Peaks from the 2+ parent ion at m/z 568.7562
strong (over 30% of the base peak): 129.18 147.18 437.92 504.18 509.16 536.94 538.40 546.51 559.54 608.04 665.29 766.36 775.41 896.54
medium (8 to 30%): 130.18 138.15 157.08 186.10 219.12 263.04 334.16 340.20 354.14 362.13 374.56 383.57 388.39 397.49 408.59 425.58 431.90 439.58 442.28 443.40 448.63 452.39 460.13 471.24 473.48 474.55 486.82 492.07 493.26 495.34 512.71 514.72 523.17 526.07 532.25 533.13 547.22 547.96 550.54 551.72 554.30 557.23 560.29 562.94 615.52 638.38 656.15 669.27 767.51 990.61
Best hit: M[+15.9949]DVHEYQAK
Confidence: 99%
Mods: oxidation on M1 | Formula: C48H73N13O17S | Calculated monoisotopic mass: 1135.4968 Da | Precursor mass error: +0.9 ppm | Intensity explained: 26% | Bond coverage: 6 of 8 | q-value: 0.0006 | Source protein: Succinate--CoA ligase [ADP-forming] subunit beta (mtkA, A0A1S1P402) | Protein's organism: Methylorubrum extorquens
Identified fragments: y1-H2O = 129.18, y1 = 147.18, b2 = 263.04, a3 = 334.16, b3 = 362.13, y6++ = 388.39, y7++ = 437.92, a4 = 471.24, y8++ = 495.34, y4 = 509.16, precursor-H2O++ = 559.54, y5 = 638.38, y6 = 775.41

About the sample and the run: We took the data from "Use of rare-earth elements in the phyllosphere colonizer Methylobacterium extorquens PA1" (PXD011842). Origin (species): Methylorubrum extorquens PA1. Peptides were produced with trypsin as the protease. The spectra come from Orbitrap Fusion, and fragmentation was by HCD. Expect fragment mass errors of up to 0.5 m/z.